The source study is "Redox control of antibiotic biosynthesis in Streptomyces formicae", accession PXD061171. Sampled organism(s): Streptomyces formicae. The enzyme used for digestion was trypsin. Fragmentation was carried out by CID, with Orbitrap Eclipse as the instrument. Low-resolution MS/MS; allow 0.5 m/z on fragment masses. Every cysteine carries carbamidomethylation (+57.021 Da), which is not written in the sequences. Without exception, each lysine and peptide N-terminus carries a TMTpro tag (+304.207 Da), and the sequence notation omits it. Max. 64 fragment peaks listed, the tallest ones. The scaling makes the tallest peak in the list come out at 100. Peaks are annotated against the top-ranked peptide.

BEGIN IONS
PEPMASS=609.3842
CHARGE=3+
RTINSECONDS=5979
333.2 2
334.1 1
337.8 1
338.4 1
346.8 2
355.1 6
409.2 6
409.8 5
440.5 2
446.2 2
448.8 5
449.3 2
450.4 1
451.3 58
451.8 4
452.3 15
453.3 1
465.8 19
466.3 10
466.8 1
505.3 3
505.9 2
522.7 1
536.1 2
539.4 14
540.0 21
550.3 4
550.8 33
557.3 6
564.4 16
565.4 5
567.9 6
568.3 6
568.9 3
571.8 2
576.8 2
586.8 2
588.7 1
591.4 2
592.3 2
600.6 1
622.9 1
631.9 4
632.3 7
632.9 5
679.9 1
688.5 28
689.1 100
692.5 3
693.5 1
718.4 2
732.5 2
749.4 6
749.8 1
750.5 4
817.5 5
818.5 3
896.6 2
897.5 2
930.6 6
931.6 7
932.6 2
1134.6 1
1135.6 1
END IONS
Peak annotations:
451.3 y1
564.4 y2
692.5 y3
346.8 y3(2+)
749.4 y4
896.6 y5
448.8 y5(2+)
505.3 y6(2+)
817.5 b5
409.2 b5(2+)
930.6 b6
465.8 b6(2+)
539.4 b7(2+)
567.9 b8(2+)
631.9 b9(2+)
688.5 b10(2+)
565.4 y2 13C
693.5 y3 13C
818.5 b5 13C
Proposed peptide: ALTQVLFGQLK [99%]
Chemical formula: C73[13C]14H146N16[15N]4O21
Monoisotopic mass: 1825.1323 Da
Precursor error: -0.8 ppm
Share of listed intensity explained: 41%
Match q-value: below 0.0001
Protein's organism: Streptomyces formicae
Stretches of unproven order: A1-V5